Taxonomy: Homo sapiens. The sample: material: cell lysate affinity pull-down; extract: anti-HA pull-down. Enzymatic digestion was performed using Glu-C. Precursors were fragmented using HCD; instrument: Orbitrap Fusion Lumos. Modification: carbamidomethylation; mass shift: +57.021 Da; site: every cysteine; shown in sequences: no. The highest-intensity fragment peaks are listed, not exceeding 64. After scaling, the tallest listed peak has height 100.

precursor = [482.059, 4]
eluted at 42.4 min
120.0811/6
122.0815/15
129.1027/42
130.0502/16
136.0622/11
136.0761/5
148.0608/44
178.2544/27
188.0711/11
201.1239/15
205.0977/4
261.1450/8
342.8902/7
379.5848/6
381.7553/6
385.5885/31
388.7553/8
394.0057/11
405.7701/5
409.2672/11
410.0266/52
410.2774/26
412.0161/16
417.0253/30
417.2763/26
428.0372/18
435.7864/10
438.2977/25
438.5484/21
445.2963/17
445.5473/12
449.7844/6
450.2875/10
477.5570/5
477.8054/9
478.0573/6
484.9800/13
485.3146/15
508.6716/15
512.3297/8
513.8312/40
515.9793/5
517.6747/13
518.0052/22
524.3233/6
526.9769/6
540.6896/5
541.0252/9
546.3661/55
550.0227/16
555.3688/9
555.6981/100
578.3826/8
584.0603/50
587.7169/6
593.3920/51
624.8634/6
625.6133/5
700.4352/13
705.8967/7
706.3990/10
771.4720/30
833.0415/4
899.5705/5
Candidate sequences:
1. GRVRTKTVKKAARVIIE (confidence 99%)
Molecular formula: C84H157N29O22
Calculated monoisotopic mass: 1924.2058 Da
Backbone bonds with an ion: 8 of 16
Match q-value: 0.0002
From protein: Small ribosomal subunit protein eS17 (RPS17, P08708)
Species: Homo sapiens
Precursor neutral mass: 1924.207 Da
Stretches of unproven order: G1-V8, A12-R13
Peak assignments: 555.70: b_15+++ | 593.39: b_16+++ | 148.06: y_1+ | 513.83: b_9++ | 385.59: b_10+++ | 771.47: y_7+ | 518.01: b_14+++ | 130.05: y_1-H2O+ | 485.31: b_13+++ iso1 | 484.98: b_13+++ | 700.44: y_6+ | 409.27: b_11+++ | 450.29: y_8++ | 477.81: precursor-NH3++++ | 261.15: y_2+ | 342.89: b_9+++ | 478.06: precursor-NH3++++ iso1 | 449.78: b_8++ | 899.57: y_8+ | 477.56: precursor-H2O++++ | 833.04: b_15++